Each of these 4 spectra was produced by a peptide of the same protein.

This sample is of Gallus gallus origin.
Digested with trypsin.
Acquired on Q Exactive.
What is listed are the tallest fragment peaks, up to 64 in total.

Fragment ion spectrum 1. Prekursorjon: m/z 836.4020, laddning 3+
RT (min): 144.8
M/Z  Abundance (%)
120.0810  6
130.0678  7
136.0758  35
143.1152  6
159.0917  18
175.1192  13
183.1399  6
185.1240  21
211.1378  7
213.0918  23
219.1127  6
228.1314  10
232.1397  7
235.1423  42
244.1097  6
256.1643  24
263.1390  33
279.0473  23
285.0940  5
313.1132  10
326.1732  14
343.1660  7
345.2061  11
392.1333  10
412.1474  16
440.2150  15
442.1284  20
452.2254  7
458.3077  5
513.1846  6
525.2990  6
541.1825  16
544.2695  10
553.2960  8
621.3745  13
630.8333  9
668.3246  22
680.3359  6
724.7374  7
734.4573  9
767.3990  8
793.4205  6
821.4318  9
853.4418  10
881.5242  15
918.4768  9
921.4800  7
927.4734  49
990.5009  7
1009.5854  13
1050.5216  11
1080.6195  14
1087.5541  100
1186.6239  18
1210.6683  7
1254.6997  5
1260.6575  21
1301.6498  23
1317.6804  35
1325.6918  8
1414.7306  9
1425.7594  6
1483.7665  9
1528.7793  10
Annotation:
| m/z | ion |
|---|---|
| 136.0758 | immonium Y |
| 175.1192 | y1 |
| 235.1423 | a2 |
| 263.1390 | b2 |
| 279.0473 | internal C(+45.99)E |
| 326.1732 | internal IPD |
| 392.1333 | internal C(+45.99)EI |
| 440.2150 | internal PDIN |
| 513.1846 | a4 |
| 541.1825 | b4 |
| 553.2960 | internal PDINL |
| 668.3246 | internal PDINLD |
| 821.4318 | y14++ |
| 853.4418 | y7 |
| 918.4768 | y16-H2O++ |
| 927.4734 | y16++ |
| 990.5009 | y8 |
| 1087.5541 | y9 |
| 1186.6239 | y10 |
| 1301.6498 | y11 |
| 1414.7306 | y12 |
| 1528.7793 | y13 |
Best match: VYC(+45.99)EIPDINLDVPHSYSVLER
Certainty: 0.99
Likely also present: WGTDEAQFIYILGR (2+, m/z 834.92): y2 232.1397, b2 244.1097, y4 458.3077, y5 621.3745, y6 734.4573, y7 881.5242, y8 1009.5854, y9 1080.6195

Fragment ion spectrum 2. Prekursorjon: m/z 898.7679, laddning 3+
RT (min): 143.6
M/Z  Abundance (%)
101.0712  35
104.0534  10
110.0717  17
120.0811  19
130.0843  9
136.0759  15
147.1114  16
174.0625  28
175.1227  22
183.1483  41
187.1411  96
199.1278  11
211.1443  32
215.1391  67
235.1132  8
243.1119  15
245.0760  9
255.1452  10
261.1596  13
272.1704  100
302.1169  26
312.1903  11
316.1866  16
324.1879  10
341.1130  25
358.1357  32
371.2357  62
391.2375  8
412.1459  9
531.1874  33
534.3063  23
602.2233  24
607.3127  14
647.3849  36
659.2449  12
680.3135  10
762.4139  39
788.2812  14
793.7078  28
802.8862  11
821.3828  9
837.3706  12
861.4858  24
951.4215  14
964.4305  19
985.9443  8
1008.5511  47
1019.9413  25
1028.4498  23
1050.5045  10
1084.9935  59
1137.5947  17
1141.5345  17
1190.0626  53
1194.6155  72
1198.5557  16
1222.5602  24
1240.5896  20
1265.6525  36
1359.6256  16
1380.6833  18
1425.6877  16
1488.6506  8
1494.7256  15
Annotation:
| m/z | ion |
|---|---|
| 101.0712 | immonium Q |
| 104.0534 | immonium M |
| 110.0717 | immonium H |
| 120.0811 | immonium F |
| 130.0843 | y1-NH3 |
| 136.0759 | immonium Y |
| 147.1114 | y1 |
| 187.1411 | a2 |
| 215.1391 | b2 |
| 312.1903 | internal LTP |
| 316.1866 | b3 |
| 391.2375 | y3 |
| 607.3127 | y5 |
| 680.3135 | y12++ |
| 793.7078 | y20+++ |
| 964.4305 | y16++ |
| 1019.9413 | y17-NH3++ |
| 1028.4498 | y17++ |
| 1050.5045 | y9 |
| 1084.9935 | y18++ |
| 1141.5345 | y19++ |
| 1190.0626 | y20++ |
| 1222.5602 | y11 |
| 1240.5896 | y21++ |
| 1359.6256 | y12 |
| 1488.6506 | y13 |
Best match: TLTPIIQEYFEHGDTNEVSEMLK
Certainty: 0.99

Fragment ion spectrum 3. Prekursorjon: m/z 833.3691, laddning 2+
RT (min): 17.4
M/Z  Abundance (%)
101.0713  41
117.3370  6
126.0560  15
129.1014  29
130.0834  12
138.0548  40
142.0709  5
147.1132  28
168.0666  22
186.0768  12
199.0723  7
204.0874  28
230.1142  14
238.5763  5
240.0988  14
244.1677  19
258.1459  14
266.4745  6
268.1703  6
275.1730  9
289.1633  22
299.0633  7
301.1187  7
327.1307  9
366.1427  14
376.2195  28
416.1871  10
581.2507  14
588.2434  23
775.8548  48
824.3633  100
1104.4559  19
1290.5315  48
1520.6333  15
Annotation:
| m/z | ion |
|---|---|
| 101.0713 | immonium Q |
| 129.1014 | y1-H2O |
| 147.1132 | y1 |
| 230.1142 | internal TQ |
| 258.1459 | y2-NH3 |
| 275.1730 | y2 |
| 376.2195 | y3 |
| 416.1871 | b4 |
| 581.2507 | b12++ |
| 588.2434 | b6 |
| 775.8548 | y15++ |
| 824.3633 | precursor-H2O++ |
| 1104.4559 | b11 |
| 1290.5315 | b13 |
Best match: DSGRGDSVSENGETQK
Certainty: 0.99

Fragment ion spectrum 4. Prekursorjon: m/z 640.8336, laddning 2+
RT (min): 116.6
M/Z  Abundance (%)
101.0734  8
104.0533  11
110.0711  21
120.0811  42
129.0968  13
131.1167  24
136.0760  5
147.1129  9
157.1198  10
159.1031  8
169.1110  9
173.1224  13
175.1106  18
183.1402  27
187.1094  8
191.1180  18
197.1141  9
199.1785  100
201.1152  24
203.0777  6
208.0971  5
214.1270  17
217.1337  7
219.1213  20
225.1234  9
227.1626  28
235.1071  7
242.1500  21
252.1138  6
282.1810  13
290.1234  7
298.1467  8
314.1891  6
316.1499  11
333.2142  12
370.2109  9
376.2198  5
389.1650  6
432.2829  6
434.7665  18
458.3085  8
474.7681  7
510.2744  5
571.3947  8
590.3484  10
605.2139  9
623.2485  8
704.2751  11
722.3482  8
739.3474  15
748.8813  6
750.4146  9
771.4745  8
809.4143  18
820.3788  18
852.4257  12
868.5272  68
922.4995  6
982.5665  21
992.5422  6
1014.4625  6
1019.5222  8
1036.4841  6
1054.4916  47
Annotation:
| m/z | ion |
|---|---|
| 147.1129 | y1 |
| 199.1785 | a2 |
| 316.1499 | internal ISD |
| 333.2142 | y3 |
| 432.2829 | y4 |
| 590.3484 | y6 |
| 739.3474 | y7 |
| 852.4257 | y8 |
| 1036.4841 | y10-H2O |
| 1054.4916 | y10 |
Best match: LISDLC(+45.99)GTVVSK
Certainty: 0.99

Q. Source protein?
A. Programmed cell death protein 4 (PDCD4, Q98TX3).

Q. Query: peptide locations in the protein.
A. DSGRGDSVSENGETQK (69-84), TLTPIIQEYFEHGDTNEVSEMLK (165-187), LISDLCGTVVSK (220-231), VYCEIPDINLDVPHSYSVLER (406-426).

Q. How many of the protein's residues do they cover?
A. The covered part amounts to 72 of 467 residues (15%).